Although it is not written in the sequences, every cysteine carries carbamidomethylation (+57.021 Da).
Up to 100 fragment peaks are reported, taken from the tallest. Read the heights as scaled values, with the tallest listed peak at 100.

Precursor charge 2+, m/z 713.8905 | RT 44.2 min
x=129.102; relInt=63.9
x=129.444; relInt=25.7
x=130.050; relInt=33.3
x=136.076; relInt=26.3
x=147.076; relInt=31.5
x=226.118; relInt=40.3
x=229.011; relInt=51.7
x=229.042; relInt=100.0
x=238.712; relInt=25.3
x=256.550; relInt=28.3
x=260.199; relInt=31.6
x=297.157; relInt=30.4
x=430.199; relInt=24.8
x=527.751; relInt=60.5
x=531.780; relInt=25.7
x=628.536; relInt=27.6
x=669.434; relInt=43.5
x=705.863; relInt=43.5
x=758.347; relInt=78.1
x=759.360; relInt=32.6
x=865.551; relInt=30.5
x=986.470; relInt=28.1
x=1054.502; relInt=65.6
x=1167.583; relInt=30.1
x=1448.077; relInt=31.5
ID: KGCSEPVPQAILK
Confidence in the match: probable
Next best: none
Mass error: +1.0 ppm; Order taken from the database: K1-E5, P6-V7, P8-A10, L12-K13
Peak annotations: b7 758.347; b10 1054.502; y1-H2O 129.102; b10++ 527.751; y6 669.434; y2 260.199; y8 865.551; int PQA 297.157; b11 1167.583

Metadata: The sample is from Homo sapiens. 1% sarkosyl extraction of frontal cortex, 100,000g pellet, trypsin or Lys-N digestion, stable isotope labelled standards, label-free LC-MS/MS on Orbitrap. The sample: material: frontal cortex; clinical group: Alzheimer's disease. enzyme=Lys-N. The peptide ions were fragmented by HCD; the mass spectrometer was Orbitrap Eclipse.